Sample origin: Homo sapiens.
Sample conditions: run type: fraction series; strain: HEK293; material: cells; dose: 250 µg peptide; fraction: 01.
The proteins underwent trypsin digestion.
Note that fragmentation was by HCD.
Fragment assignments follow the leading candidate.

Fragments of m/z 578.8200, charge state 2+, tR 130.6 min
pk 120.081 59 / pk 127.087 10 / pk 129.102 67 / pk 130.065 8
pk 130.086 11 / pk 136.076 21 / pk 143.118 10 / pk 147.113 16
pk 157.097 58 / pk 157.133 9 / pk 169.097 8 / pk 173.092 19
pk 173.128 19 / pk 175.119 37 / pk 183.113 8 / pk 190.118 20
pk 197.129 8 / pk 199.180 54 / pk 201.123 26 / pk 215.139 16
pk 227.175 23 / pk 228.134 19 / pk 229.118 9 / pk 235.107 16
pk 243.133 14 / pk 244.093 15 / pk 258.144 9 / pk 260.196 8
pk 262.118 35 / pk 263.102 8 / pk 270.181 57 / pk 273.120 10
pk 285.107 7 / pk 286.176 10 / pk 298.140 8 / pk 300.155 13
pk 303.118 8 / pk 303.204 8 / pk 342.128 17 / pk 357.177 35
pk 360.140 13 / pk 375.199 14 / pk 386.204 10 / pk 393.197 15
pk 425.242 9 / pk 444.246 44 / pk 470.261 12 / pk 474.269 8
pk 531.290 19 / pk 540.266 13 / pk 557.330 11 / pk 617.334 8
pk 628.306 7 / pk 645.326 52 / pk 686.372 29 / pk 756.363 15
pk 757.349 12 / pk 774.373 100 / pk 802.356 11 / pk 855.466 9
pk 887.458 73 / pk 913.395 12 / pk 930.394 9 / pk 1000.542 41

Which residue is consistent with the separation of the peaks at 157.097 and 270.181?
The residue matching the gap of 113.084 is leucine or isoleucine (L/I), residue mass 113.084.

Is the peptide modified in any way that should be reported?
Yes, this peptide has carbamylation on the N-terminus.

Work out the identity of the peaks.
175.119 y1 +R
375.199 y3 +AE
474.269 y4 +V
531.290 y5 +G
645.326 y6 +N
774.373 y7 +E
887.458 y8 +I
1000.542 y9 +L
157.097 b1 +[Carbamyl]-I
270.181 b2 +L
628.306 y6-NH3
756.363 y7-H2O
757.349 y7-NH3
129.102 a1
199.180 LI-CO internal
215.139 IE-CO internal
227.175 LI internal
228.134 GVA internal
243.133 IE internal
244.093 EN internal
300.155 VAE internal
357.177 IEN internal
470.261 LIEN internal

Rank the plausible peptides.
1. [Carbamyl]-ILIENGVAER, probability 99%

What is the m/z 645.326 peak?
The ion y6 gives the peak at m/z 645.326; it corresponds to the last 6 residues (NGVAER), charge 1+.